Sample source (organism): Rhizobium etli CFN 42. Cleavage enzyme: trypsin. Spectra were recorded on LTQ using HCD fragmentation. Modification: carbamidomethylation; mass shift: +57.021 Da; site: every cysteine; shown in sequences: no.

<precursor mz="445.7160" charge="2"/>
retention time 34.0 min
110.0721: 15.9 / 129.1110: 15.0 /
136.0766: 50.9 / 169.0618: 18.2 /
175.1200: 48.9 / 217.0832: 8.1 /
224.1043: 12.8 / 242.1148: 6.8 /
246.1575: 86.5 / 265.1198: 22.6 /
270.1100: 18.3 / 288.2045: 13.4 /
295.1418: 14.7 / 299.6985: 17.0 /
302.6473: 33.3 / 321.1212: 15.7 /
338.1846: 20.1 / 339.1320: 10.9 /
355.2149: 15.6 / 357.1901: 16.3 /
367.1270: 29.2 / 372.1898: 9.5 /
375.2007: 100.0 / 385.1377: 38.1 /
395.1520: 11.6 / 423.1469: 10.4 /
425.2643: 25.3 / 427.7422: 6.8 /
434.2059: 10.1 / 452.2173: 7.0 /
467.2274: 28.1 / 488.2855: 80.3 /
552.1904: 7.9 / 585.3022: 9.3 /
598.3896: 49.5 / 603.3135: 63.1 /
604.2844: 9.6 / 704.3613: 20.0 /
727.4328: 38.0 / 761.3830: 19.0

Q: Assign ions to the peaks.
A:
b2-H2O 169.0618
y1 175.1200
internal TD 217.0832
y2 246.1575
b3-H2O 270.1100
y3-H2O 357.1901
y7-H2O²⁺ 372.1898
y3 375.2007
b4-H2O 385.1377
y4 488.2855
y5-H2O 585.3022
y5 603.3135
y6 704.3613
y7 761.3830

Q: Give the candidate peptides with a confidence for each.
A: EGTDLEAR, almost certain, 99%